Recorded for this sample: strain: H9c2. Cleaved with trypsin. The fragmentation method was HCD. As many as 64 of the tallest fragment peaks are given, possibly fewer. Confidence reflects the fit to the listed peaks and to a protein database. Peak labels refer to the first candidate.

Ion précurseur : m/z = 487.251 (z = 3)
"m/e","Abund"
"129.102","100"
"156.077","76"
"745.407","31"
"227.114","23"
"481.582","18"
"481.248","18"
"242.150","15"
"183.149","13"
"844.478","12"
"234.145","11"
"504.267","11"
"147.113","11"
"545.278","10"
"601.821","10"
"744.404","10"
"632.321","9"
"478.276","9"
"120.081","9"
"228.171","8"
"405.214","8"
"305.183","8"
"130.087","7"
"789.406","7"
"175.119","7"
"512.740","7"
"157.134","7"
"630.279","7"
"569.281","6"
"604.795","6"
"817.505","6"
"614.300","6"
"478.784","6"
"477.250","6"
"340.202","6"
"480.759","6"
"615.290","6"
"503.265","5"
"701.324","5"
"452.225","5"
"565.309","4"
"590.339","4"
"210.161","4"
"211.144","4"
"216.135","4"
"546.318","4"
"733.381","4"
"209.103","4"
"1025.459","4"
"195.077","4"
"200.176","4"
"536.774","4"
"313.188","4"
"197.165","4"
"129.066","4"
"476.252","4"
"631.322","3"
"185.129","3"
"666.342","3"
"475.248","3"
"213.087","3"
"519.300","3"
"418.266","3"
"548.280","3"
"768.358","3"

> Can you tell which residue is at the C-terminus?
Residue: lysine (K).

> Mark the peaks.
147.113 = y1, 234.145 = y2, 305.183 = y3, 418.266 = y4, 546.318 = y6, 480.759 = y9²⁺, 545.278 = y10²⁺, 601.821 = y11²⁺, 666.342 = y12²⁺, 129.102 = y1-H2O, 130.087 = y1-NH3, 216.135 = y2-H2O, 768.358 = b6-NH3, 1025.459 = b9-NH3, 512.740 = b9-H2O²⁺, 569.281 = b10-H2O²⁺, 604.795 = b11-H2O²⁺, 481.248 = parent-H2O³⁺, 242.150 = internal GAL, 313.188 = internal GALA, 481.582 = parent-H2O³⁺+i

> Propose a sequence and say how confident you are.
QELEREEGALASK
Estimated confidence: 0.99

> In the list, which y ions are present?
y1, y2, y3, y4, y6, y9, y10, y11 and y12.

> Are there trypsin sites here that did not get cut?
After R5; 1 in total.

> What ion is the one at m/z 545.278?
The ion observed at m/z 545.278 is y10²⁺. It represents the last 10 residues (EREEGALASK), charge 2+.